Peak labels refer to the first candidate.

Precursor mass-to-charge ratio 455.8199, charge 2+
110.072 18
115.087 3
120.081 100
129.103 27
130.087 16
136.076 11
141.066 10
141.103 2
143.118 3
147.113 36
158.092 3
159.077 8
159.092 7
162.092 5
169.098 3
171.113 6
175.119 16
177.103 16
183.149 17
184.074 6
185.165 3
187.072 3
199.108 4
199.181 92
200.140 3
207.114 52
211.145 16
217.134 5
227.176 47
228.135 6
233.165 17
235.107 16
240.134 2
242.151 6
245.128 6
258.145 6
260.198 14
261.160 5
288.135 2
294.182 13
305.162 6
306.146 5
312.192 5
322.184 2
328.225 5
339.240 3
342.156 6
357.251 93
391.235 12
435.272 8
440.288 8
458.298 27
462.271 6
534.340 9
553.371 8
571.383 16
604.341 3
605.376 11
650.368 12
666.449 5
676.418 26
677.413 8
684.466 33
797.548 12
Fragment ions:
147.113	y1
260.198	y2
357.251	y3
458.298	y4
571.383	y5
684.466	y6
797.548	y7
227.176	b2
129.103	y1-H2O
130.087	y1-NH3
339.240	y3-H2O
440.288	y4-H2O
553.371	y5-H2O
199.181	a2
171.113	internal-TP-CO
183.149	internal-PL-CO
199.108	internal-TP
211.145	internal-PL
294.182	internal-LTP-H2O
312.192	internal-LTP
328.225	internal-ILT
Hits: {"ILILTPLK": "very high"}
PTMs: none; Calculated mass: 909.6263 Da; Intensity explained: 52%; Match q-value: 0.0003; Protein match: Mannan polymerase II complex ANP1 subunit (NCU08939, Q1K6S3); Position in protein: 123-130; Measured neutral mass: 909.625 Da

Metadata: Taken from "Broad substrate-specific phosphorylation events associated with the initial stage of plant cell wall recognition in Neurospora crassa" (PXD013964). In terms of species, the sample is from Neurospora crassa. Sample details: strain: FGSC 2489; genotype: wild type; medium: Vogel's salts, pre-grown on 2% sucrose; treatment: D-xylose; dose: 2 mM; time: 2 minute. Digest: trypsin. Source instrument: Q Exactive.